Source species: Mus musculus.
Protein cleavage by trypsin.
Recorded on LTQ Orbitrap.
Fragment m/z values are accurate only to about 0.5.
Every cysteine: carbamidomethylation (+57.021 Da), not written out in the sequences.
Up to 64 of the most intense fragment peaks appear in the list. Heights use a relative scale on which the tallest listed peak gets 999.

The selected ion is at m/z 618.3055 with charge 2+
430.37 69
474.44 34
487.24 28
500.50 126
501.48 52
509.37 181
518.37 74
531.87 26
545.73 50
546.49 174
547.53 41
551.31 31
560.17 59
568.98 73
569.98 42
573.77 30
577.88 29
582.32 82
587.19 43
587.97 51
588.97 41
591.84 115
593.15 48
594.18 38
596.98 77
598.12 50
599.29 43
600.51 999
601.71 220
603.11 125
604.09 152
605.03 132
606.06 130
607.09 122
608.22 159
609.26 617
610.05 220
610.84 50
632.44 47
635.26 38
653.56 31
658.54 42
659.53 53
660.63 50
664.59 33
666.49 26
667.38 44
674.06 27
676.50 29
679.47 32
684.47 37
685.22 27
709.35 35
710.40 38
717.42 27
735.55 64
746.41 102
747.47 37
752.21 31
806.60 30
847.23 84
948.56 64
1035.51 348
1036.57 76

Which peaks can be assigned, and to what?
ion	m/z
y3 +YNK[Label:13C(6)]	430.37
y5 +MA	632.44
y6 +N	746.41
y7 +T	847.23
y8 +T	948.56
y9 +S	1035.51
y9-H2O 2+	509.37
b7-H2O	717.42
parent-H2O 2+	609.26
y6 iso1	747.47
y9 iso1	1036.57

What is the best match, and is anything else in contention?
VTSTTNMAYNK[Label:13C(6)]
Certainty: confident, 99%
Alternative assignments: none in contention